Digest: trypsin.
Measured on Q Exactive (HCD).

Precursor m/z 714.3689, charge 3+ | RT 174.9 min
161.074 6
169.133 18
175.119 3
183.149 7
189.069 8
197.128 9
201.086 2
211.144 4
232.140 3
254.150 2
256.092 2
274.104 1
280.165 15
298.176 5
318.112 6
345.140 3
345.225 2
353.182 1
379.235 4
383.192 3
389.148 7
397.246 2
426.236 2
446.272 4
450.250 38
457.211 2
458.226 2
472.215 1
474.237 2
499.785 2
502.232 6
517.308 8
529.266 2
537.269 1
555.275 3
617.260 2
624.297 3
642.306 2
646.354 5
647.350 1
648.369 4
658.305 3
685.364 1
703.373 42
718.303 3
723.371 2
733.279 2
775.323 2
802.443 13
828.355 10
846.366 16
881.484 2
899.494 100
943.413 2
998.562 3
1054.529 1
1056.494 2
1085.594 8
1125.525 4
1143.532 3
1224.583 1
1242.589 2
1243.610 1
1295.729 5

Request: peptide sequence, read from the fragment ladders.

For the precursor at m/z 714.3689 in charge state 3+, the neutral mass is 2140.085 Da.

y series, reading in from the C-terminus, initial value water plus a proton (19.018):
y1 175.119: +156.101 = R
y2 232.140: +57.021 = G
y3 345.225: +113.085 = L/I
y4 446.272: +101.047 = T
y5 517.308: +71.036 = A
y6 646.354: +129.046 = E
y7 703.373: +57.019 = G
y8 802.443: +99.070 = V
y9 899.494: +97.051 = P
y10 998.562: +99.068 = V
y11 1085.594: +87.032 = S
y13 1295.729: +210.135 = possibly L/I + P (order not shown)
From the last y ion to the intact peptide (MH+): 845.36 = residues left unassigned

In the b series, reading runs from the N-terminus and begins at a proton (1.007):
b2 189.069: +188.062 = possibly G + M, or S + T (order not shown)
b3 318.112: +129.043 = E
b4 389.148: +71.036 = A
b5 502.232: +113.084 = L/I
b6 617.260: +115.028 = D
b7 718.303: +101.043 = T
b8 775.323: +57.020 = G
b9 846.366: +71.043 = A
b10 943.413: +97.047 = P
b11 1056.494: +113.081 = L/I
b12 1143.532: +87.038 = S

From these steps alone: [188.062 Da]EALDTGAPLSVPVGEATLGR. Leu and Ile weigh the same, so both are written L.

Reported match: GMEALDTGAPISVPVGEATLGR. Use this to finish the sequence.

188.062: GM, 188.062 by calculation
Calculated mass 2140.083 Da; observed 2140.085 Da.

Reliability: very strong, 99%
Fragment assignments: 161.074 [a2]; 169.133 [internal-VP-CO]; 175.119 [y1]; 183.149 [internal-PI-CO]; 189.069 [b2]; 197.128 [internal-VP]; 201.086 [internal-EA]; 211.144 [internal-PI]; 232.140 [y2]; 254.150 [internal-PVG]; 256.092 [internal-DTG-H2O]; 274.104 [internal-DTG]; 280.165 [internal-PIS-H2O]; 298.176 [internal-PIS]; 318.112 [b3]; 345.140 [internal-DTGA]; 345.225 [y3]; 383.192 [internal-PVGE]; 389.148 [b4]; 397.246 [internal-PISV]; 446.272 [y4]; 450.250 [y9^2]; 474.237 [a5]; 499.785 [y10^2]; 502.232 [b5]; 517.308 [y5]; 555.275 [internal-PVGEAT]; 617.260 [b6]; 646.354 [y6]; 647.350 [y6 13C]; 648.369 [y13^2]; 685.364 [y7-H2O]; 703.373 [y7]; 718.303 [b7]; 775.323 [b8]; 802.443 [y8]; 828.355 [b9-H2O]; 846.366 [b9]; 881.484 [y9-H2O]; 899.494 [y9]; 943.413 [b10]; 998.562 [y10]; 1056.494 [b11]; 1085.594 [y11]; 1125.525 [b12-H2O]; 1143.532 [b12]; 1224.583 [b13-H2O]; 1295.729 [y13]